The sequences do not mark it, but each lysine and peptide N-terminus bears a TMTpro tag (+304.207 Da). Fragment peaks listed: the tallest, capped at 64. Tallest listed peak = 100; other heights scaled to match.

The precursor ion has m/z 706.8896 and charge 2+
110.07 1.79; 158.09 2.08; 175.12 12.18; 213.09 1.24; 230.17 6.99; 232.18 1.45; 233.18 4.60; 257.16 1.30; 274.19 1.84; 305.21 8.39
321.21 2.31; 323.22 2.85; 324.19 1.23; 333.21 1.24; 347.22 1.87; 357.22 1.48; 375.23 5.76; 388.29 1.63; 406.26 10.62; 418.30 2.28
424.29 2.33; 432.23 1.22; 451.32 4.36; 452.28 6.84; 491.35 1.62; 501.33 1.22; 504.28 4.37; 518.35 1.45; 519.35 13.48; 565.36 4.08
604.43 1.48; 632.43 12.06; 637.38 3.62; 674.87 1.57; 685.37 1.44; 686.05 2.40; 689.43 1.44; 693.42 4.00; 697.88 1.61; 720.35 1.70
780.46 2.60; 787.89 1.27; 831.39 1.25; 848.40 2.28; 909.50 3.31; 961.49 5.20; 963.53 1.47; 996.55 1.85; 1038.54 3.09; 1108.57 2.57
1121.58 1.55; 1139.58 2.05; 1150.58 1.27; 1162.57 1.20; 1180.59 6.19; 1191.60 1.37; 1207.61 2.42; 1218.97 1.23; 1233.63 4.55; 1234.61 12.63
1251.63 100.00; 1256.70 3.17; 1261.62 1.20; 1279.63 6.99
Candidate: FLQSEETVR
Assignment confidence: confident
PTMs: only the fixed ones; Molecular formula: C56[13C]7H102N14[15N]2O20; Calculated monoisotopic mass: 1411.7632 Da; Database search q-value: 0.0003; Taxon: Mus musculus; Measured neutral mass: 1411.765 Da; Order not fixed by the main ion series: none
Fragment assignments:
* 158.09 = y(1)-NH3
* 175.12 = y(1)
* 257.16 = y(2)-NH3
* 274.19 = y(2)
* 305.21 = whole tag
* 357.22 = y(3)-H2O
* 375.23 = y(3)
* 424.29 = a(1)
* 452.28 = b(1)
* 504.28 = y(4)
* 565.36 = b(2)
* 693.42 = b(3)
* 697.88 = prec-H2O^2
* 720.35 = y(6)
* 780.46 = b(4)
* 831.39 = y(7)-NH3
* 848.40 = y(7)
* 909.50 = b(5)
* 961.49 = y(8)
* 1038.54 = b(6)
* 1121.58 = b(7)-H2O
* 1139.58 = b(7)

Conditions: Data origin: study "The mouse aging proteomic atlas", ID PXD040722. Origin (species): Mus musculus. Conditions of this sample: strain: C57BL/6J; genotype: wild type; mixed in run: ages 6, 15, 24 and 30 months. Proteolysis was carried out with trypsin. Note that the instrument was Orbitrap Fusion Lumos.